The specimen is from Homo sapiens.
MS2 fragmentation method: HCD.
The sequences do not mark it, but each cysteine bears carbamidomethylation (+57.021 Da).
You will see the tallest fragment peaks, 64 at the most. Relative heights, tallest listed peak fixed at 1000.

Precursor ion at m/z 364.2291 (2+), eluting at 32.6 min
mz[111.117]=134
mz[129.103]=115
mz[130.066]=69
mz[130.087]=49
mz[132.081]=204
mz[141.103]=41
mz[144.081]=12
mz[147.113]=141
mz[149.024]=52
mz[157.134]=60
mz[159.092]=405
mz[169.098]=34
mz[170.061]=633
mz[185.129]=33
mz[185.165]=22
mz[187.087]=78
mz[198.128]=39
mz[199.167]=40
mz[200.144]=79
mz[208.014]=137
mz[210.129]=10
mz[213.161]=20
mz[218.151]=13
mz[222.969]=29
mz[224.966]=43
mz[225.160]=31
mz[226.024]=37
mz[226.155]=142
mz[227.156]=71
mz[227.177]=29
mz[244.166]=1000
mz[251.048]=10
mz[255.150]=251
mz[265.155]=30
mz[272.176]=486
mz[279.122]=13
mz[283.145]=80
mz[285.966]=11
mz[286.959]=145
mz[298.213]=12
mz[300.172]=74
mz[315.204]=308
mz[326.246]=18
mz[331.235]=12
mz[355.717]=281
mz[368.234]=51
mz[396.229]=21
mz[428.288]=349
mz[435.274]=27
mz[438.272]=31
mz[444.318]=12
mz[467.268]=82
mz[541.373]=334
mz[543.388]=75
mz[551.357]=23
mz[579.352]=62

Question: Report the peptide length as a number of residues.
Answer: The peptide is 6 residues long.

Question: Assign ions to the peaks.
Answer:
| m/z | ion |
|---|---|
| 147.113 | y1 |
| 244.166 | y2 |
| 315.204 | y3 |
| 428.288 | y4 |
| 541.373 | y5 |
| 300.172 | b2 |
| 129.103 | y1-H2O |
| 130.087 | y1-NH3 |
| 226.155 | y2-H2O |
| 272.176 | a2 |
| 355.717 | p-NH3 2+ |
| 141.103 | AP-CO internal |
| 157.134 | IA-CO internal |
| 169.098 | AP internal |
| 185.129 | IA internal |
| 227.177 | II internal |
| 298.213 | IIA internal |
| 159.092 | immonium W |

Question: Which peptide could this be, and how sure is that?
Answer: WIIAPK
Reliability: 0.99